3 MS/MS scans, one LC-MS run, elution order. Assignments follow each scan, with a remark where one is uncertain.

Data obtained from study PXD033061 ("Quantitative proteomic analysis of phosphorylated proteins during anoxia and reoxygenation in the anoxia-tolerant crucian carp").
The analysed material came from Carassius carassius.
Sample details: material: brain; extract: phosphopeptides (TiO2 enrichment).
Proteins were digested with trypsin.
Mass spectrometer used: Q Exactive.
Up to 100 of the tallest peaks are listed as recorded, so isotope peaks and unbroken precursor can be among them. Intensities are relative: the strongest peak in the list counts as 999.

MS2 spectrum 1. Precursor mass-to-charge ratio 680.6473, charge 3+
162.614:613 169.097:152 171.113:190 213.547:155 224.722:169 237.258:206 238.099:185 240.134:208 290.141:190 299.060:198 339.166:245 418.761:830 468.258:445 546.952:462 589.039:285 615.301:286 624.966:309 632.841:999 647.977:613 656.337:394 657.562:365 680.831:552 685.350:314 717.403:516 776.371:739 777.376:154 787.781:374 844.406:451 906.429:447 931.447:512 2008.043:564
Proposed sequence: AVSQQTS[Phospho]VDISSTTSPHSK
Est. probability: 45%
Competing matches: AVS[Phospho]QQTSVDISSTTSPHSK - 35%; AVSQQT[Phospho]SVDISSTTSPHSK - 10%
The peaks do not settle the modification site.
Fragment matches, taking the likeliest candidate: b(2) at 171.113, b(3)-H2O at 240.134, y(4) at 468.258, b(6) at 615.301, y(6) at 656.337, y(8) at 844.406, y(9) at 931.447

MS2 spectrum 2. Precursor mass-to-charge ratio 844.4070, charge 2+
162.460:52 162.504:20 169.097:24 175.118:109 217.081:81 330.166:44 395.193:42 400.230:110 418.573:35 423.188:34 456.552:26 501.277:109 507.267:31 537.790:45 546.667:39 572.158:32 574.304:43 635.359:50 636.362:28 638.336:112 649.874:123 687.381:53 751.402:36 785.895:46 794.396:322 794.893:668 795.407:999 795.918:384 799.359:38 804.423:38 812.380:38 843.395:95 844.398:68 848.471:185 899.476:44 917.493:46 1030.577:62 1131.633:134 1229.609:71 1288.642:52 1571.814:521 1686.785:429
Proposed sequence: SELETLS[Phospho]PIHTPQR
Est. probability: 98%
Fragment matches: y(1) at 175.118, b(2) at 217.081, b(3) at 330.166, y(3) at 400.230, y(4) at 501.277, y(5) at 638.336, y(12)-H3PO4 2+ at 687.381, y(7) at 848.471, y(8)-H3PO4 at 917.493, y(9)-H3PO4 at 1030.577, y(10)-H3PO4 at 1131.633, y(10) at 1229.609

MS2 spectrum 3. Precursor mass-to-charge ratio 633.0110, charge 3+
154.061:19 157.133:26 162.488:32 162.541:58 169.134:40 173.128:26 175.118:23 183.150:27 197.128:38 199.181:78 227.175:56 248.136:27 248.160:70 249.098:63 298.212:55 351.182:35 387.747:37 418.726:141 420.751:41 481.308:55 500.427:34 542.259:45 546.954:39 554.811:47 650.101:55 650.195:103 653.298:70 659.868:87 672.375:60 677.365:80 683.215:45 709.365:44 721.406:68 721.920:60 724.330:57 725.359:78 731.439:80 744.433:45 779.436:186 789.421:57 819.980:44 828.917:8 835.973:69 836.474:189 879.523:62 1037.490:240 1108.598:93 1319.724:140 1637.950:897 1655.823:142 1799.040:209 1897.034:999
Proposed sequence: KLGLS[Phospho]PLTEFKQNITK
Est. probability: 90%
Fragment matches: y(2) at 248.160, b(5)-H3PO4 at 481.308, y(11) 2+ at 659.868, y(6) at 731.439, y(14)-H3PO4 2+ at 779.436, b(7) at 789.421, y(15)-H3PO4 2+ at 835.973, y(9) at 1108.598, y(14) at 1655.823